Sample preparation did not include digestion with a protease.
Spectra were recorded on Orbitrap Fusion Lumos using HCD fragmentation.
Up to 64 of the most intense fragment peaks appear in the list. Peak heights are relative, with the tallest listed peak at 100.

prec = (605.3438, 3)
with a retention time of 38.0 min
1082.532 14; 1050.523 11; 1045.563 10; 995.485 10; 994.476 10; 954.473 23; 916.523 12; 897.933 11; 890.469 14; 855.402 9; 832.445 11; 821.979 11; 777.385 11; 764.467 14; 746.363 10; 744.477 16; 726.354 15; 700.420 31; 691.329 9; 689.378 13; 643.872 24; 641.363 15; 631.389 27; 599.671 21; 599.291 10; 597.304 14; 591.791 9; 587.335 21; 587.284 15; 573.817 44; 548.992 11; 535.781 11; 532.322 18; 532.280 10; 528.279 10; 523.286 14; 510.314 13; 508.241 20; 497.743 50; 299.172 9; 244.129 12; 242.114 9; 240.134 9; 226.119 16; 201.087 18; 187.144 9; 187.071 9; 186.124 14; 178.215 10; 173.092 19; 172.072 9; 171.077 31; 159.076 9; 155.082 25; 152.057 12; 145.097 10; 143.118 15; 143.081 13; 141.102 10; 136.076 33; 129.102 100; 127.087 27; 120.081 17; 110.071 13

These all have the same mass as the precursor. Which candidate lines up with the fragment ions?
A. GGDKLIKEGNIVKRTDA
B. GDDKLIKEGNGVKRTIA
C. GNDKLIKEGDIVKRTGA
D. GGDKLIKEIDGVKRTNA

Candidate C: GNDKLIKEGDIVKRTGA. Matched b and y ions: 1 for A, 2 for B, 15 for C and 0 for D.

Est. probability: 0.99
Identified fragments: {"532.322": "y5", "631.389": "y6", "744.477": "y7", "916.523": "y9", "1045.563": "y10", "523.286": "y10++", "587.335": "y11++", "643.872": "y12++", "700.420": "y13++", "764.467": "y14++", "821.979": "y15++", "172.072": "b2", "528.279": "b5", "641.363": "b6", "535.781": "b10++", "599.671": "parent-NH3+++"}